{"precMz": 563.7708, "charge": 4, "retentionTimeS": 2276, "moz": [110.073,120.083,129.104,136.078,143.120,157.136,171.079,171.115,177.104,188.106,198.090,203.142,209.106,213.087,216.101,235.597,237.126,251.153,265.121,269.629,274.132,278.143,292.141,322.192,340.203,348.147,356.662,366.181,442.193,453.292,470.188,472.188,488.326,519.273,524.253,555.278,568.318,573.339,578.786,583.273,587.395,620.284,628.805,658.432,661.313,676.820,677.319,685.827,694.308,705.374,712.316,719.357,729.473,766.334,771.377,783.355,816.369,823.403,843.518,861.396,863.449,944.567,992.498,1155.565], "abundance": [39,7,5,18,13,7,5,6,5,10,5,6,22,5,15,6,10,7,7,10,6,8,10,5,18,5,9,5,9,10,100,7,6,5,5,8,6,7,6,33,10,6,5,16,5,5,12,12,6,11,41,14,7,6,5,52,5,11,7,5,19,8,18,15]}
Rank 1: HAM[Oxidation]NLEAVNTYEGTHDIHAL (99%)
PTMs: oxidation on M3
Monoisotopic mass: 2251.0328 Da
Error: +9.5 ppm
Intensity explained: 78%
Bond coverage: 15 of 19
Measured neutral mass: 2251.054 Da
Matched peaks:
mz,ion
110.07,Imm-H
136.08,Imm-Y
143.12,int AV-CO
171.12,int AV
188.11,int NT-CO
198.09,int NT-H2O
203.14,y(2)
209.11,b(2)
216.10,int NT
235.60,b(4)++
237.13,int TY-CO
251.15,int IH
265.12,int TY
292.14,b(5)++
322.19,y(3)-H2O
340.20,y(3)
348.15,b(6)-NH3++
356.66,b(6)++
366.18,int HDI
442.19,a(4)
453.29,y(4)
470.19,b(4)
519.27,b(5)-CH4SO
555.28,a(5)
568.32,y(5)
583.27,b(5)
628.81,y(11)++
676.82,y(12)-H2O++
677.32,y(12)-NH3++
685.83,y(12)++
694.31,b(6)-H2O
705.37,y(6)
712.32,b(6)
719.36,b(7)-CH4SO
766.33,b(7)-NH3
783.36,b(7)
863.45,y(8)
992.50,y(9)
1155.57,y(10)

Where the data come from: Biological source: Homo sapiens. For these spectra the fragmentation method was HCD.